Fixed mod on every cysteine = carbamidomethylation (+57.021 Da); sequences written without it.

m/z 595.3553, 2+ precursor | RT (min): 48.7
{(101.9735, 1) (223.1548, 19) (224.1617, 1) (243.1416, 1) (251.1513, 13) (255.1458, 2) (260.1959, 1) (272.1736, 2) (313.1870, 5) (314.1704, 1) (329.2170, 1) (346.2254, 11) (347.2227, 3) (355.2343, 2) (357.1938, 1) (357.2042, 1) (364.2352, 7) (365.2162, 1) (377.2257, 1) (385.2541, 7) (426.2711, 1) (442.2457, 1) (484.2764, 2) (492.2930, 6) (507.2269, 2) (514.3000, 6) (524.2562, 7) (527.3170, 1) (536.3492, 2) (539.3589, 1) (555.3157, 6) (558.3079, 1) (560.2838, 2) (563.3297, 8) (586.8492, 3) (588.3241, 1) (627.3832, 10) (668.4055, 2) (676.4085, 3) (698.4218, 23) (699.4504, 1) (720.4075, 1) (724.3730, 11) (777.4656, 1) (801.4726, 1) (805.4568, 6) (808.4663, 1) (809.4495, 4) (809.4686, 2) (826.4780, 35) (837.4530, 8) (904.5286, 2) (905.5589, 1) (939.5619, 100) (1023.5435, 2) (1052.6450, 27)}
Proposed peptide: HILQALEIPR
Assignment confidence: near certain, 99%
Chemical formula: C54H92N16O14
Calculated mass: 1188.6979 Da
Precursor mass error: -1.5 ppm
Cleavages seen: 8 of 9
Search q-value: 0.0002
Precursor neutral mass: 1188.696 Da
Order not fixed by the main ion series: P9-R10
What each peak is: 223.1548 -> a2 | 251.1513 -> b2 | 255.1458 -> y2-NH3 | 272.1736 -> y2 | 313.1870 -> int LQA | 314.1704 -> int ALE | 346.2254 -> b3-H2O | 355.2343 -> int ILQ | 364.2352 -> b3 | 385.2541 -> y3 | 426.2711 -> int ILQA | 492.2930 -> b4 | 514.3000 -> y4 | 563.3297 -> b5 | 586.8492 -> p-NH3²⁺ | 627.3832 -> y5 | 676.4085 -> b6 | 698.4218 -> y6 | 777.4656 -> a7 | 805.4568 -> b7 | 808.4663 -> y7-H2O | 809.4495 -> y7-NH3 | 826.4780 -> y7 | 939.5619 -> y8 | 1052.6450 -> y9

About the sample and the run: Biological source: Adineta vaga. The protein sample was treated with trypsin for digestion. The experiment used timsTOF Pro as its mass spectrometer.